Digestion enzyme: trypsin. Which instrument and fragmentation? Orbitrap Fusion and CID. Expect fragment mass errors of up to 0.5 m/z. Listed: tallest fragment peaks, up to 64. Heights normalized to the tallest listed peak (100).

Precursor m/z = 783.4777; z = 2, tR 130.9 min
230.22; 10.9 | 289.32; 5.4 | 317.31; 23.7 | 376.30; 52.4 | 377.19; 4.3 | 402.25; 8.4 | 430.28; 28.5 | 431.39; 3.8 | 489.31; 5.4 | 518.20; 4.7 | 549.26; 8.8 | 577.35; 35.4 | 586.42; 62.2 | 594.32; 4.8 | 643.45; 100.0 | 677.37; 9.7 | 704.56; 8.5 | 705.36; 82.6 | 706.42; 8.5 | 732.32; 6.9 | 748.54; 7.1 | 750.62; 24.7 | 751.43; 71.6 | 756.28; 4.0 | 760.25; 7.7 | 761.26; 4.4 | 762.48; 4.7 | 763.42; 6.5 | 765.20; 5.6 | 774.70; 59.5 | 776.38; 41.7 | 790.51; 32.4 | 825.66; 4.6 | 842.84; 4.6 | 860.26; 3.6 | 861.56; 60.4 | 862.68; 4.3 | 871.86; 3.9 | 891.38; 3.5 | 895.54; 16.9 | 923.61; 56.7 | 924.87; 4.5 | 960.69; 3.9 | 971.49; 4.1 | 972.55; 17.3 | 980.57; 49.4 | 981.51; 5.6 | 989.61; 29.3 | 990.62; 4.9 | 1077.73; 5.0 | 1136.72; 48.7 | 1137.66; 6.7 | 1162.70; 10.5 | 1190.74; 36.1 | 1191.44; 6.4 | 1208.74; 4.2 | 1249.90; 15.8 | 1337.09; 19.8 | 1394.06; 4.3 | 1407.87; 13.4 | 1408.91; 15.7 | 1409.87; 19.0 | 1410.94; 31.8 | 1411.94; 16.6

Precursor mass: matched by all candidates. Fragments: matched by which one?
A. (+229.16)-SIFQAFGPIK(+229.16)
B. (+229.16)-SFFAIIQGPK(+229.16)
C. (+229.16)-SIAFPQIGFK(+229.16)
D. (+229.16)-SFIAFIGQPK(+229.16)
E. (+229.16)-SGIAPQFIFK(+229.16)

A fits best.

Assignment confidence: 99%
Matched peaks: 289.32 is a1, 317.31 is b1, 376.30 is y1, 377.19 is y1 iso1, 402.25 is a2, 430.28 is b2, 489.31 is y2, 549.26 is a3, 577.35 is b3, 586.42 is y3, 643.45 is y4, 677.37 is a4, 705.36 is b4, 706.42 is b4 iso1, 748.54 is a5, 774.70 is p-H2O²⁺, 776.38 is b5, 790.51 is y5, 861.56 is y6, 862.68 is y6 iso1, 895.54 is a6, 923.61 is b6, 972.55 is y7-NH3, 980.57 is b7, 981.51 is b7 iso1, 989.61 is y7, 990.62 is y7 iso1, 1077.73 is b8, 1136.72 is y8, 1137.66 is y8 iso1, 1162.70 is a9, 1190.74 is b9, 1249.90 is y9